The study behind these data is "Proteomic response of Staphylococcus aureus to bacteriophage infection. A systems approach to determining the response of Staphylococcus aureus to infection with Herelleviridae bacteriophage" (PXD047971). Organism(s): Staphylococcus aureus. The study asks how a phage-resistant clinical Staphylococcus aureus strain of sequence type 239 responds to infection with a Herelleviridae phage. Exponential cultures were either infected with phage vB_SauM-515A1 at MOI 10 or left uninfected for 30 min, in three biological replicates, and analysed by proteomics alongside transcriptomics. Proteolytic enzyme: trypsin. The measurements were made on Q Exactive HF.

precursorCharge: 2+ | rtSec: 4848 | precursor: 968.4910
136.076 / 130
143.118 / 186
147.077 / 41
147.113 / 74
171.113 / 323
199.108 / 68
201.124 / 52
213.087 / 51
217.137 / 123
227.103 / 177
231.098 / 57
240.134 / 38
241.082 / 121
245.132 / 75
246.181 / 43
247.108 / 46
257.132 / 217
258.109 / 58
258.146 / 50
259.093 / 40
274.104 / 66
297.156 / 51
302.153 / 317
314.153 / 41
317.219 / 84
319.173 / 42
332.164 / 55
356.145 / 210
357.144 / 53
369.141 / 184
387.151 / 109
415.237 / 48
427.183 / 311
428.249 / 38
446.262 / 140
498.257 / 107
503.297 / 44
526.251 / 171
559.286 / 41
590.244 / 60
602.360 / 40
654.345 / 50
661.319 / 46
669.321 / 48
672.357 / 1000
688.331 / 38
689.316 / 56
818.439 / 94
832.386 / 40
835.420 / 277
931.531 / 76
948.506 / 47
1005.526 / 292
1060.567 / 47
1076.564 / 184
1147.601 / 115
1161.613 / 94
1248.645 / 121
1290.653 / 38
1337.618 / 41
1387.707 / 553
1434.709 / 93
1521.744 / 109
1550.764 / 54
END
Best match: AVMLSGETAAGLYPEEAVK
ID confidence: almost certain
Not ruled out: none
Precursor mass error: +0.8 ppm | Explained intensity: 71% | Cleavages seen: 16 of 18 | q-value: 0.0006 | Source protein: Pyruvate kinase (pyk, Q99TG5) | Organism: Staphylococcus aureus | Neutral mass: 1934.967 Da | Specificity: one end was not made by the enzyme | Residues the ladder does not order: A1-V2, P14-E15
Annotated peaks:
  136.076 Imm-Y
  143.118 a2
  147.113 y1
  171.113 b2
  199.108 internal-PE-CO
  201.124 internal-LS
  213.087 internal-ET-H2O
  217.137 internal-ML-CO
  227.103 internal-PE
  231.098 internal-ET
  240.134 internal-LSG-H2O
  241.082 internal-EE-H2O
  245.132 internal-ML
  246.181 y2
  258.146 internal-LSG
  259.093 internal-EE
  274.104 internal-SGE
  302.153 b3
  314.153 internal-MLS-H2O
  317.219 y3
  332.164 internal-MLS
  356.145 internal-PEE
  415.237 b4
  427.183 internal-PEEA
  428.249 y4-H2O
  446.262 y4
  526.251 internal-PEEAV
  559.286 b6
  654.345 y6-H2O
  672.357 y6
  688.331 b7
  835.420 y7
  948.506 y8
  1005.526 y9
  1076.564 y10
  1147.601 y11
  1248.645 y12
  1434.709 y14
  1521.744 y15